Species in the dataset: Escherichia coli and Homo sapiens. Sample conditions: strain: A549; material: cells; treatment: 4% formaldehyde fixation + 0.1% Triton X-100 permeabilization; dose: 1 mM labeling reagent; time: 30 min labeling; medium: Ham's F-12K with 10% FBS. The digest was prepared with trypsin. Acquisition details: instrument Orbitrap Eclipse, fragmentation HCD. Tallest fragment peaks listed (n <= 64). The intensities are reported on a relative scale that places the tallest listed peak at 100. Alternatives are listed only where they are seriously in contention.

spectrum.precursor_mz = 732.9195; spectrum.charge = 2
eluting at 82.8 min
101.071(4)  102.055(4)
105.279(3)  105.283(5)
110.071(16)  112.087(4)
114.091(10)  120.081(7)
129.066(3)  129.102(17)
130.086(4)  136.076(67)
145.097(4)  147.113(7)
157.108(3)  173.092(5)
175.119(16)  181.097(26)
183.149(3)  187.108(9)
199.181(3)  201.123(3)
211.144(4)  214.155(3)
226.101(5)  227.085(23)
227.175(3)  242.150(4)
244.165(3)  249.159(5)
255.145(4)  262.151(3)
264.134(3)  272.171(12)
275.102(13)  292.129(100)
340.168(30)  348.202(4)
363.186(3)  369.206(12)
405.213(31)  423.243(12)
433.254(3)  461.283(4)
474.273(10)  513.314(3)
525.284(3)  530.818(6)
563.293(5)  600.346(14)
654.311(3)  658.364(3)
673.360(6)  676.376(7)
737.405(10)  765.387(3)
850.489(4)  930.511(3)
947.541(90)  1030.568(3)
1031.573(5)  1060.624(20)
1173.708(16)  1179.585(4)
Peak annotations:
  175.12 y(1) +R
  272.17 y(2) +P
  513.31 y(4) +QI
  600.35 y(5) +S
  737.41 y(6) +H
  369.21 y(6)++
  850.49 y(7) +L
  947.54 y(8) +P
  474.27 y(8)++
  1060.62 y(9) +L
  530.82 y(9)++
  1173.71 y(10) +I
  292.13 b(2) +YQ
  405.21 b(3) +I
  433.25 b(7)++
  157.11 y(1)-H2O
  255.15 y(2)-NH3
  930.51 y(8)-NH3
  275.10 b(2)-NH3
  264.13 a(2)
  183.15 internal LP-CO
  199.18 internal IL-CO
  211.14 internal LP
  214.16 internal QI-CO
  227.18 internal IL
  242.15 internal QI
  348.20 internal PLH
  461.28 internal LPLH
  563.29 internal PLHSQ
  676.38 internal PLHSQI
  101.07 immonium Q
  110.07 immonium H
  112.09 immonium R-NH3
  136.08 immonium Y
Leading candidate: YQILPLHSQIPR
P(correct): 0.99
Modifications: none
Intensity explained: 70%
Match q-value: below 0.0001
Protein's organism: Homo sapiens